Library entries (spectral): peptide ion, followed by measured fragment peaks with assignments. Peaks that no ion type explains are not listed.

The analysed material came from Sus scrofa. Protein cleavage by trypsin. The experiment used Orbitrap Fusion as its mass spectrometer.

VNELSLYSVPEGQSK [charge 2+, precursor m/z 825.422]
[136.075]=452 "imm. Y"
[197.092]=522 "b2-NH3+"
[214.119]=1569 "b2+"
[244.093]=938 "NE internal"
[343.161]=3071 "b3+"
[357.178]=924 "NEL internal"
[412.183]=659 "PEGQ internal"
[419.225]=1036 "y4+"
[456.244]=680 "b4+"
[525.265]=956 "b5-H2O+"
[543.275]=429 "b5+"
[627.312]=663 "y6-H2O+"
[638.352]=418 "b6-H2O+"
[645.320]=10000 "y6+"
[744.388]=1653 "y7+"
[831.421]=4106 "y8+"
[994.482]=5117 "y9+"
[1107.564]=2296 "y10+"
[1194.595]=4407 "y11+"
[1307.677]=1177 "y12+"
Match confidence: very high

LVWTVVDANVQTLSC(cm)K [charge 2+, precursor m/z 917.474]
[159.092]=3477 "imm. W"
[185.164]=1415 "a2+"
[213.160]=863 "b2+"
[270.125]=1407 "WT-H2O internal"
[288.135]=891 "WT internal"
[308.127]=684 "y2+"
[395.161]=1888 "y3+"
[399.241]=982 "b3+"
[482.278]=2469 "b4-H2O+"
[500.288]=1865 "b4+"
[508.246]=1153 "y4+"
[581.345]=2773 "b5-H2O+"
[609.293]=2264 "y5+"
[720.328]=677 "y6-NH3+"
[737.354]=1470 "y6+"
[836.419]=774 "y7+"
[950.463]=2382 "y8+"
[1021.500]=2391 "y9+"
[1136.529]=6558 "y10+"
[1235.597]=10000 "y11+"
[1334.668]=3337 "y12+"
[1435.710]=2527 "y13+"
[1621.785]=761 "y14+"
Match confidence: very high